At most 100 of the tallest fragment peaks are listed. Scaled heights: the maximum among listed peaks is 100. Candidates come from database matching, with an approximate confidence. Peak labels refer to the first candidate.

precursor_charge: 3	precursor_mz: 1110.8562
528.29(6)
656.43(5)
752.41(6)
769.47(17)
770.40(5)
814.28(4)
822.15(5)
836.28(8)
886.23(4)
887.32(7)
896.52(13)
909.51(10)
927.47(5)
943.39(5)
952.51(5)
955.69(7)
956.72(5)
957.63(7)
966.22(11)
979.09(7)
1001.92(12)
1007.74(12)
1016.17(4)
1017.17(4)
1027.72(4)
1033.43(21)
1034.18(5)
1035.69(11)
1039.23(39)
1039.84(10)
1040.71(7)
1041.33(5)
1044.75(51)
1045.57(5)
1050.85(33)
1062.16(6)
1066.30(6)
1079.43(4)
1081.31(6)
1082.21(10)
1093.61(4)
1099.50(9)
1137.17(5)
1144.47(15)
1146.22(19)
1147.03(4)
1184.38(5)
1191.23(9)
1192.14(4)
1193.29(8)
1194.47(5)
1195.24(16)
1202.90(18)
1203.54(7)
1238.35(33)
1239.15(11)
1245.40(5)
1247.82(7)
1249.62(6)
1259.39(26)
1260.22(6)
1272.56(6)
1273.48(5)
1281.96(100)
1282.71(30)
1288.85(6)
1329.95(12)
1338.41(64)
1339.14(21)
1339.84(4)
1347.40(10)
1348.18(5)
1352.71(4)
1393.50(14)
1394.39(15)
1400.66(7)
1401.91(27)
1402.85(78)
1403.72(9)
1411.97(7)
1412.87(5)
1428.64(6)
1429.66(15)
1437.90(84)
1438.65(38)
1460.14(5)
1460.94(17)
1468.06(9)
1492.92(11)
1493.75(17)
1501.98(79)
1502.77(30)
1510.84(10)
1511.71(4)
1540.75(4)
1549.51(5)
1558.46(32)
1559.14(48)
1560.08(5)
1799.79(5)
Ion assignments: 814.28 y6; 943.39 y7 +E; 1044.75 y8 +T; 896.52 y14++; 1146.22 y18++; 1202.90 y19++ +L; 1238.35 y20++ +A; 1281.96 y21++ +S; 1338.41 y22++ +I; 1437.90 y24++ +AQ; 1501.98 y25++ +Q; 1558.46 y26++ +I; 528.29 b5; 656.43 b6 +Q; 769.47 b7 +I; 927.47 b9 +SA; 1033.43 b18++; 1144.47 b20++ +AE(+21.98); 1259.39 b22++ +TE; 1339.14 b23++ +C(+57.02); 1460.14 b25++ +QN; 1510.84 b26++ +T; 1492.92 y25-H2O++; 752.41 b7-NH3; 909.51 b9-H2O; 1394.39 b24-H2O++; 1045.57 y8 isotope
Putative IDs:
1. SQIQAQISALEEQLQQIRAETEC(+57.02)QNTEY + a sodium ion in place of a proton (+21.982 Da) (site open) (prob. 90%)
From protein: Keratin, type I cytoskeletal 10 (KRT10, P13645)
Residues: 405-432
Precursor neutral mass: 3329.547 Da

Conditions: The biological source of the sample is Homo sapiens. Experimental condition: method: Orbitrap Fusion Lumos, chymotrypsin digest, CID. Enzyme: chymotrypsin. Fragmentation by CID. Fragment masses are of low resolution, good to about 0.5 m/z.